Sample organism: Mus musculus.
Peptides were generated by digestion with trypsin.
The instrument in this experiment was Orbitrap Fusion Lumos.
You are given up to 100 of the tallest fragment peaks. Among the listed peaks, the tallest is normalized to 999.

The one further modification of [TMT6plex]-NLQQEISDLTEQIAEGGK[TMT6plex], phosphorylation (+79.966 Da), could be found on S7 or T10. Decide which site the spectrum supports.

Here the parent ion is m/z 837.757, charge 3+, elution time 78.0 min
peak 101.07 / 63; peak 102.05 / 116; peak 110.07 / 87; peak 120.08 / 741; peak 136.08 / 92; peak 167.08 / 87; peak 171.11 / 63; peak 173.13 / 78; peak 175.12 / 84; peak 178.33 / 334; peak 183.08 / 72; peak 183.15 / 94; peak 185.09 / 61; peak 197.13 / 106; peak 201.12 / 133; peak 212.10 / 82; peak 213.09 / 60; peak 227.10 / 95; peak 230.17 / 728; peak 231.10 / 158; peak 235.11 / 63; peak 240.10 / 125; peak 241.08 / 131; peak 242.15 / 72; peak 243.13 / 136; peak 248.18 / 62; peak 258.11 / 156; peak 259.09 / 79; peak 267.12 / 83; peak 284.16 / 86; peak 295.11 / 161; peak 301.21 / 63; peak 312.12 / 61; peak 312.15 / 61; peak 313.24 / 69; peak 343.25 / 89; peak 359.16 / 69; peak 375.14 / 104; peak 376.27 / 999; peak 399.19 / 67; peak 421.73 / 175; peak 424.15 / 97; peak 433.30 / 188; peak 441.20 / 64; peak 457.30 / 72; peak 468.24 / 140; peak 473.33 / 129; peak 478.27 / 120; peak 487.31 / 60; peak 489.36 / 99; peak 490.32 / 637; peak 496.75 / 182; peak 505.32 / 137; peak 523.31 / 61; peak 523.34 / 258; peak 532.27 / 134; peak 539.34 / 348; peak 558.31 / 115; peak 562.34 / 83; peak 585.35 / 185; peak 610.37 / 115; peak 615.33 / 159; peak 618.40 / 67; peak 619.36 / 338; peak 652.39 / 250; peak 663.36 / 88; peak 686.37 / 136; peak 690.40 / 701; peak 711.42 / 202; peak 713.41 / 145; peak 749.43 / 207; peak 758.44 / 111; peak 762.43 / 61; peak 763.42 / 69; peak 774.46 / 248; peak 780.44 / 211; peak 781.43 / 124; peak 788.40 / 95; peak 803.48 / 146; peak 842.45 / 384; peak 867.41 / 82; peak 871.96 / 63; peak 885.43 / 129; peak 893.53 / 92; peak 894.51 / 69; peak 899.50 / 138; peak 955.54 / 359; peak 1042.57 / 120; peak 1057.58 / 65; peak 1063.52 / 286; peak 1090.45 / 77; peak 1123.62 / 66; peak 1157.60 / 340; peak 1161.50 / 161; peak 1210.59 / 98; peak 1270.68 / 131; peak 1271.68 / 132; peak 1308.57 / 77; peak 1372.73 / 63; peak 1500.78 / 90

The ions b8 at 1157.60 and b9 at 1270.68 fit T10 and not S7. site: T10 | peptide: [TMT6plex]-NLQQEISDLT[Phospho]EQIAEGGK[TMT6plex].

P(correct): 0.90
Matched peaks:
| m/z | ion |
|---|---|
| 376.27 | y1 |
| 433.30 | y2 |
| 490.32 | y3 |
| 619.36 | y4 |
| 690.40 | y5 |
| 803.48 | y6 |
| 457.30 | b2 |
| 585.35 | b3 |
| 713.41 | b4 |
| 842.45 | b5 |
| 955.54 | b6 |
| 1042.57 | b7 |
| 1157.60 | b8 |
| 1270.68 | b9 |
| 686.37 | y11-H3PO4^2 |
| 240.10 | internal AEG-H2O |
| 258.11 | internal AEG |
| 101.07 | Q immonium |
| 102.05 | E immonium |
| 230.17 | cleaved tag |
| 1271.68 | b9 M+1 |